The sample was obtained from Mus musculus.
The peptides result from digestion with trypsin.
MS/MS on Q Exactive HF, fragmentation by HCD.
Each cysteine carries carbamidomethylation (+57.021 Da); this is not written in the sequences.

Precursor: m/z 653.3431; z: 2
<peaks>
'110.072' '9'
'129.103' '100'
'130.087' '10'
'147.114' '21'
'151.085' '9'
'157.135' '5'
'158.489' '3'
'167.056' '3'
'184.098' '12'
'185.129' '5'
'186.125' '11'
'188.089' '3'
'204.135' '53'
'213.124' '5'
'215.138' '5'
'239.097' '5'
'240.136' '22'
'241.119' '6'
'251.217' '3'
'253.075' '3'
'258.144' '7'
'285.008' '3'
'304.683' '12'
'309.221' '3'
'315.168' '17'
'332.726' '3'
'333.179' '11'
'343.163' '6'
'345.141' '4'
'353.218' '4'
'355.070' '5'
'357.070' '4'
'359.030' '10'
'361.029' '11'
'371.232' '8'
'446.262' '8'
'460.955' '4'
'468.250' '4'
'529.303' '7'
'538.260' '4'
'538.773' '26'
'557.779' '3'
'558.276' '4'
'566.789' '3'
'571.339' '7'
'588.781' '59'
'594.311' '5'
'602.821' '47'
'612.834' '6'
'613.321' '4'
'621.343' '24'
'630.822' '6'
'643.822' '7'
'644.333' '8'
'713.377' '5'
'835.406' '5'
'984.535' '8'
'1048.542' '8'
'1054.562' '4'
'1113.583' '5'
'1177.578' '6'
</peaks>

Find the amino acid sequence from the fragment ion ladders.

Precursor m/z = 653.3431, charge = 2+, neutral mass = 1304.672 Da.

y series read C-terminus first; origin at water plus a proton (19.018):
y1 147.114: +128.096 = K
y2 204.135: +57.021 = G
y3 333.179: +129.044 = E
y4 446.262: +113.083 = L/I
y ion 1048.542: +602.280 = a gap that this step does not resolve
y ion 1177.578: +129.036 = E
Delta mass, final y ion to intact peptide (MH+): 128.10 = K

b series (read from the N-terminus; start 1.007, a proton):
b2 258.144: +257.137 = a gap consistent with E + K, or R + T
b3 371.232: +113.088 = L/I
b ion 713.377: +342.145 = a gap that this step does not resolve

From b 713.377, y 446.262 and the neutral mass: 147.05 = M(+15.99)

From these steps alone: KEL[gap 342.145]M[+15.9949]LEGK. L is written for L/I.

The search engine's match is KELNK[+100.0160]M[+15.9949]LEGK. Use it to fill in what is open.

NK[+100.0160] weighs 342.154, for the gap of 342.145.
Calculated mass 1304.665 Da; observed 1304.672 Da.

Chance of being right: 90%
Annotated peaks: [(147.11, "y1"), (204.14, "y2"), (333.18, "y3"), (446.26, "y4"), (1048.54, "y8"), (1177.58, "y9"), (258.14, "b2"), (371.23, "b3"), (713.38, "b5"), (129.10, "y1-H2O"), (130.09, "y1-NH3"), (186.13, "y2-H2O"), (315.17, "y3-H2O"), (529.30, "y5-CH4SO"), (984.54, "y8-CH4SO"), (1113.58, "y9-CH4SO"), (240.14, "b2-H2O"), (241.12, "b2-NH3"), (353.22, "b3-H2O"), (468.25, "b4-NH3"), (621.34, "precursor-CH4SO++"), (644.33, "precursor-H2O++")]